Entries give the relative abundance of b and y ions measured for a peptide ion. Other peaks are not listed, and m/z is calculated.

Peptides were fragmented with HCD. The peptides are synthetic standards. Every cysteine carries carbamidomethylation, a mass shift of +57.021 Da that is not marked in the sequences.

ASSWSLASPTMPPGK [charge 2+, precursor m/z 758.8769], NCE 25
(147.113 2%) y_1
(204.134 1%) y_2
(301.187 9%) y_3
(398.240 100%) y_4
(519.220 2%) b_5
(529.280 3%) y_5
(632.304 7%) b_6
(703.341 5%) b_7
(727.381 37%) y_7
(790.373 7%) b_8
(814.413 42%) y_8
(885.450 47%) y_9
(988.473 2%) b_10
(998.534 21%) y_10
(1085.566 30%) y_11
(1119.514 12%) b_11
(1271.645 2%) y_12

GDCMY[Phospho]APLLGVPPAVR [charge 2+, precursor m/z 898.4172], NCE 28
(175.119 5%) y_1
(333.086 10%) b_3
(442.277 2%) y_4
(464.127 2%) b_4
(539.330 100%) y_5
(638.398 5%) y_6
(695.420 32%) y_7
(707.156 8%) b_5
(778.194 14%) b_6
(808.504 14%) y_8
(875.246 2%) b_7
(921.588 4%) y_9
(988.330 2%) b_8
(1018.641 70%) y_10
(1089.678 28%) y_11
(1101.414 9%) b_9
(1158.436 5%) b_10
(1257.504 16%) b_11
(1332.708 15%) y_12
(1463.748 3%) y_13

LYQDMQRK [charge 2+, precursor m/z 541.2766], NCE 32
(147.113 10%) y_1
(277.155 22%) b_2
(303.214 6%) y_2
(403.203 33%) y_6^2
(431.272 8%) y_3
(484.735 59%) y_7^2
(520.240 3%) b_4
(562.313 26%) y_4
(677.340 61%) y_5
(805.398 100%) y_6
(968.462 20%) y_7

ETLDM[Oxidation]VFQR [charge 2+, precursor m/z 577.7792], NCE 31
(175.119 33%) y_1
(231.098 16%) b_2
(303.178 41%) y_2
(348.679 6%) y_5^2
(406.192 6%) y_6^2
(450.246 100%) y_3
(459.209 2%) b_4
(462.734 10%) y_7^2
(513.258 3%) y_8^2
(549.314 65%) y_4
(606.244 1%) b_5
(696.350 38%) y_5
(811.377 77%) y_6
(924.461 29%) y_7
(1025.508 2%) y_8

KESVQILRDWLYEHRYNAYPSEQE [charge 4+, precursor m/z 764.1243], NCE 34
(148.060 100%) y_1
(258.145 16%) b_2
(276.119 50%) y_2
(345.177 4%) b_3
(405.162 4%) y_3
(477.790 3%) b_8^2
(492.194 3%) y_4
(535.304 11%) b_9^2
(554.295 3%) b_13^3
(572.304 4%) b_5
(589.246 34%) y_5
(628.343 8%) b_10^2
(652.015 4%) b_15^3
(684.885 14%) b_11^2
(685.388 14%) b_6
(706.369 3%) b_16^3
(744.383 46%) b_17^3
(752.310 3%) y_6
(766.417 7%) b_12^2
(768.062 84%) b_18^3
(822.417 39%) b_19^3
(830.938 5%) b_13^2
(854.768 4%) b_20^3
(883.778 7%) b_21^3
(899.468 1%) b_14^2
(926.793 4%) b_22^3
(969.479 3%) b_23^3
(977.518 3%) b_15^2
(1069.600 7%) b_9
(1116.071 8%) b_17^2
(1151.590 27%) b_18^2
(1233.122 26%) b_19^2

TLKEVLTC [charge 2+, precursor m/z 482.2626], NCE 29
(179.048 100%) y_1
(215.139 8%) b_2
(280.096 52%) y_2
(472.277 10%) b_4
(571.345 25%) b_5
(684.429 21%) b_6
(749.386 27%) y_6
(785.477 10%) b_7

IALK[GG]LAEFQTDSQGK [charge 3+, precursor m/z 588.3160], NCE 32
(147.113 9%) y_1
(185.128 48%) b_2
(204.134 19%) y_2
(298.213 4%) b_3
(332.193 10%) y_3
(382.183 2%) y_7^2
(419.225 36%) y_4
(427.261 32%) b_7^2
(534.252 32%) y_5
(540.350 27%) b_4
(635.299 100%) y_6
(653.434 7%) b_5
(724.472 8%) b_6
(733.368 16%) y_12^2
(763.358 33%) y_7
(789.910 10%) y_13^2
(825.428 3%) y_14^2
(853.514 19%) b_7
(910.427 33%) y_8
(1000.583 7%) b_8
(1039.469 21%) y_9
(1110.506 36%) y_10
(1223.590 30%) y_11

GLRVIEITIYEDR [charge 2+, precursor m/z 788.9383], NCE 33
(171.113 9%) b_2
(175.119 100%) y_1
(290.146 45%) y_2
(327.214 27%) b_3
(668.409 18%) b_6
(796.384 18%) y_6
(882.541 9%) b_8
(909.468 18%) y_7
(995.625 18%) b_9
(1038.510 27%) y_8
(1151.594 27%) y_9
(1158.688 9%) b_10
(1250.663 27%) y_10
(1287.731 27%) b_11
(1402.758 45%) b_12

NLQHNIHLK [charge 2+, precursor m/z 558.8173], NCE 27
(147.113 24%) y_1
(228.134 30%) b_2
(260.197 39%) y_2
(356.193 24%) b_3
(381.224 9%) y_6^2
(397.256 25%) y_3
(429.222 69%) b_7^2
(445.254 41%) y_7^2
(485.764 46%) b_8^2
(493.252 17%) b_4
(501.796 45%) y_8^2
(510.340 13%) y_4
(607.295 10%) b_5
(624.383 32%) y_5
(720.379 27%) b_6
(761.442 100%) y_6
(857.438 45%) b_7
(889.500 60%) y_7
(970.522 23%) b_8

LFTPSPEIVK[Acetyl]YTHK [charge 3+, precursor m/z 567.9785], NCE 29
(147.113 6%) y_1
(261.160 48%) b_2
(284.172 7%) y_2
(359.698 2%) y_5^2
(362.207 12%) b_3
(385.219 9%) y_3
(409.232 8%) y_6^2
(465.774 3%) y_7^2
(548.283 14%) y_4
(578.822 100%) y_9^2
(622.338 34%) y_10^2
(670.864 72%) y_11^2
(718.388 31%) y_5
(721.388 91%) y_12^2
(794.922 2%) y_13^2
(817.457 30%) y_6
(930.541 16%) y_7
(1059.583 8%) y_8
(1156.636 29%) y_9
(1243.668 13%) y_10
(1340.721 3%) y_11

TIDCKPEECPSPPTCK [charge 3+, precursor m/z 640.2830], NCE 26
(147.113 1%) y_1
(215.139 22%) b_2
(301.652 7%) y_5^2
(307.143 1%) y_2
(330.166 4%) b_3
(393.694 16%) y_7^2
(473.710 5%) y_8^2
(505.244 4%) y_4
(567.234 5%) b_9^2
(602.297 35%) y_5
(651.279 3%) y_11^2
(659.276 2%) b_11^2
(689.329 5%) y_6
(715.326 7%) y_12^2
(786.381 31%) y_7
(795.341 18%) y_13^2
(852.855 100%) y_14^2
(909.397 4%) y_15^2
(946.412 3%) y_8
(973.430 5%) b_8
(1133.460 7%) b_9
(1301.550 7%) y_11